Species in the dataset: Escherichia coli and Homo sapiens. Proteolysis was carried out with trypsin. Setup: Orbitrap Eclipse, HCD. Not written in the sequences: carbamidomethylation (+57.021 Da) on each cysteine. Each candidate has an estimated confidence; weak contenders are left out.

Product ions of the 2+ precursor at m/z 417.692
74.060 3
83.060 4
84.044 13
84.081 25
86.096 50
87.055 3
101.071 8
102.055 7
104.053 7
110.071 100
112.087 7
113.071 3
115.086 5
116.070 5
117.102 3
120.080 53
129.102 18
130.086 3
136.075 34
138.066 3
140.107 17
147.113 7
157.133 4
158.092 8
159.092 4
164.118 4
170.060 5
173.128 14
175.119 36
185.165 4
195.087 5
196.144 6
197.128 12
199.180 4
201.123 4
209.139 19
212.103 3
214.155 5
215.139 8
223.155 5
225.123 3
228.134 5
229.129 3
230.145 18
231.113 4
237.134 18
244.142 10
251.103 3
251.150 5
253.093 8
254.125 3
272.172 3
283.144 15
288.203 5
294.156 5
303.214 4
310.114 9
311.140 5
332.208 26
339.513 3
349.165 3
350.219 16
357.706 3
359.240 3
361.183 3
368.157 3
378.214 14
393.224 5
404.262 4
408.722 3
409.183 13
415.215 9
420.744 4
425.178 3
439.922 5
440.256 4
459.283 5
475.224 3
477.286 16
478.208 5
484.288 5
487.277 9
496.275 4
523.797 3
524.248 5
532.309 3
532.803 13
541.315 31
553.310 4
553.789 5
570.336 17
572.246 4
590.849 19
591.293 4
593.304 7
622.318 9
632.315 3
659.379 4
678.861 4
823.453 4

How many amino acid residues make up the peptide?
Residue count: 7.

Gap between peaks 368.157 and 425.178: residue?
The difference is 57.021, which corresponds to glycine (G), residue mass 57.021.

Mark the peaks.
y1 = 116.070 | y3 = 368.157 | y4 = 425.178 | y5 = 524.248 | b2 = 311.140 | a2 = 283.144 | parent-NH3 2+ = 409.183 | int(VGH) = 294.156 | int(GHD) = 310.114 | imm. H = 110.071 | imm. F = 120.080 | imm. Y = 136.075

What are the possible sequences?
FYVGHDP
Probability correct: 90%

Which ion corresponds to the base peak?
The ion at m/z 110.071 is imm. H, corresponding to the immonium ion of histidine.

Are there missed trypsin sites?
No missed cleavages.